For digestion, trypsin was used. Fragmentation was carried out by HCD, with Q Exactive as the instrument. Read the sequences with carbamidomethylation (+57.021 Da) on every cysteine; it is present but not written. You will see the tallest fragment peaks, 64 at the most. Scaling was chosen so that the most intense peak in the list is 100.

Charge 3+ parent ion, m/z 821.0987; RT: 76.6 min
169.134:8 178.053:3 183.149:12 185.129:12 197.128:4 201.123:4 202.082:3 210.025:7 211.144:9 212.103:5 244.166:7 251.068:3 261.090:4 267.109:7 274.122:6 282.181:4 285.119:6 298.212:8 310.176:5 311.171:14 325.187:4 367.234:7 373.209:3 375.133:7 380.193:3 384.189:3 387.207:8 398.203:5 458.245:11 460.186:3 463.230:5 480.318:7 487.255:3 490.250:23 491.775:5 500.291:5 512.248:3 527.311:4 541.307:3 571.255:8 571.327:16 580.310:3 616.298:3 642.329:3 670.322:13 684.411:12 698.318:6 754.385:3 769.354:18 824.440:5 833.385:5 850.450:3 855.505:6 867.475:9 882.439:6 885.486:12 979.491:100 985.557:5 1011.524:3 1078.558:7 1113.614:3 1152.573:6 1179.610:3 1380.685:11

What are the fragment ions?
y2 +YK (310.176); y5 +CEV (698.318); y6 +A (769.354); y7 +I (882.439); y8 +P (979.491); y8(2+) (490.250); y9 +V (1078.558); y10 +T (1179.610); y12 +NS (1380.685); b2 +AI (185.129); b3 +I (298.212); b4 +C (458.245); b5 +I (571.327); b6 +I (684.411); b8 +SN (885.486); b8-H2O (867.475); internal PV-CO (169.134); internal PI-CO (183.149); internal PV (197.128); internal IS (201.123); internal SN (202.082); internal PI (211.144); internal NP (212.103); internal IC (274.122); internal PIA (282.181); internal NPV (311.171); internal IIC (387.207); internal SNPV (398.203); internal ACEV (460.186); internal IICI (500.291); internal PIACE (571.255); internal PIACEV (670.322)

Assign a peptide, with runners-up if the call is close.
1. AIICIISNPVNSTVPIACEVYK: confident

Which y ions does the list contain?
y2, y5, y6, y7, y8, y9, y10 and y12.

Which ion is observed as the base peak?
It is y8 at m/z 979.491: the last 8 residues (PIACEVYK), charge 1+.

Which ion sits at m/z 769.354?
The ion at m/z 769.354 is y6, corresponding to the last 6 residues (ACEVYK), charge 1+.